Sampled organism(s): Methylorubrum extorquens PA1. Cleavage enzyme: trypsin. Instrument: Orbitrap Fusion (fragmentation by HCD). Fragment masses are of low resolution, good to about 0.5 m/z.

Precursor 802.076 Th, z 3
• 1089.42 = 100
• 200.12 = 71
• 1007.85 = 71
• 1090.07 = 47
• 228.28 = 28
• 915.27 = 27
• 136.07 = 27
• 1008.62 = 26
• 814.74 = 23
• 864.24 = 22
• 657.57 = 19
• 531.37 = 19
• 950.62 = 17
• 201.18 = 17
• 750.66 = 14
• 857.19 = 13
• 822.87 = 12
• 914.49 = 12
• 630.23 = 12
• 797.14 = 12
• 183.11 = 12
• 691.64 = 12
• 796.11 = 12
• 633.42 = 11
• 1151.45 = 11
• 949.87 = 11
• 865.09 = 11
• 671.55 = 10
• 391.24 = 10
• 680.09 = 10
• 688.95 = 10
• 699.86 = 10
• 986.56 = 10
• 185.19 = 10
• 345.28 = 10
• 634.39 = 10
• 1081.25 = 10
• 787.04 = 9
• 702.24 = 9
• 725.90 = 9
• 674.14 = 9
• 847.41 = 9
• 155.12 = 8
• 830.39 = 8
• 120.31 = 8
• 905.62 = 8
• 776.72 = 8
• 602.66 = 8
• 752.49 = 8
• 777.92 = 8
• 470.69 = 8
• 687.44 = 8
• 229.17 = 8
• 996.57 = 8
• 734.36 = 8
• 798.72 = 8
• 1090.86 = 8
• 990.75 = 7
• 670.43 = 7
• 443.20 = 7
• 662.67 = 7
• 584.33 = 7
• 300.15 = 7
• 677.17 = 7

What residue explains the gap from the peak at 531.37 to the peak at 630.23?
The gap comes to 98.86. The residue that fits is valine (V), residue mass 99.07.

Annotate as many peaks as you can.
  345.28 y3 +VAR
  531.37 y5 +AD
  630.23 y6 +V
  830.39 y8 +EA
  814.74 y15^2
  864.24 y16^2 +V
  914.49 y17^2 +T
  1007.85 y19^2 +DA
  1089.42 y20^2 +Y
  228.28 b2 +NL
  391.24 b3 +Y
  688.95 b12^2
  443.20 y4-NH3
  680.09 b12-H2O^2
  200.12 a2
  136.07 Imm-Y

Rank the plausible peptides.
NLYDATVEADRQVVEAVADVAR
Conf.: 99%

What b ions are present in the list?
b2, b3 and b12.

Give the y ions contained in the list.
y3, y5, y6, y8, y15, y16, y17, y19 and y20.

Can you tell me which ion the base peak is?
You are looking at y20^2 at m/z 1089.42, which corresponds to the last 20 residues (YDATVEADRQVVEAVADVAR), charge 2+.